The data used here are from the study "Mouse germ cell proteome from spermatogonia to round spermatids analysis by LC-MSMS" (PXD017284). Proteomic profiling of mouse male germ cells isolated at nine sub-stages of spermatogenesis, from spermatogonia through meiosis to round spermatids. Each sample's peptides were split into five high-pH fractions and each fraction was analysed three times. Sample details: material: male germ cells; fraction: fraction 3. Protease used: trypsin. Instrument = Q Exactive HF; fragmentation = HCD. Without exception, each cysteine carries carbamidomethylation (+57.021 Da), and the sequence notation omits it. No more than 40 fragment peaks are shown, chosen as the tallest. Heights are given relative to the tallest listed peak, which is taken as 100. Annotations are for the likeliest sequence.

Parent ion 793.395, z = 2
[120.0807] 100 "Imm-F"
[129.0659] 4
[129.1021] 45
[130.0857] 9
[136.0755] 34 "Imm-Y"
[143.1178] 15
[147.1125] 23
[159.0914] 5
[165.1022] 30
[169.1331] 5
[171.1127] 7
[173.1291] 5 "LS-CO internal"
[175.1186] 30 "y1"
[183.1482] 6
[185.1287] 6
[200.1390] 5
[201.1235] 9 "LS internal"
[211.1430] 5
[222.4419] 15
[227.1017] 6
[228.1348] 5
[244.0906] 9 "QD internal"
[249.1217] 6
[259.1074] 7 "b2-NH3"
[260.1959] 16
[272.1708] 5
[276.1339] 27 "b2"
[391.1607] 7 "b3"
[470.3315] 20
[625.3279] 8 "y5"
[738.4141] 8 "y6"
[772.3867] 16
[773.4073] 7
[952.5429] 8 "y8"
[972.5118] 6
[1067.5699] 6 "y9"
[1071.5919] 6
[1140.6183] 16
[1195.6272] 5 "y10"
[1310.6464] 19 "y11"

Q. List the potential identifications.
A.
  FQDQDTILSYSLR (near certain, 99%)

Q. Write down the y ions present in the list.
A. y1, y5, y6, y8, y9, y10 and y11.

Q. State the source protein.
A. Oxidized purine nucleoside triphosphate hydrolase (Nudt1, P53368), residues 139 to 151.

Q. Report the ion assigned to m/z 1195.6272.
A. The identity of the m/z 1195.6272 peak is y10: the last 10 residues (QDTILSYSLR), charge 1+.

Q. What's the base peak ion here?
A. m/z: 120.0807 | Ion: Imm-F | Description: the immonium ion of phenylalanine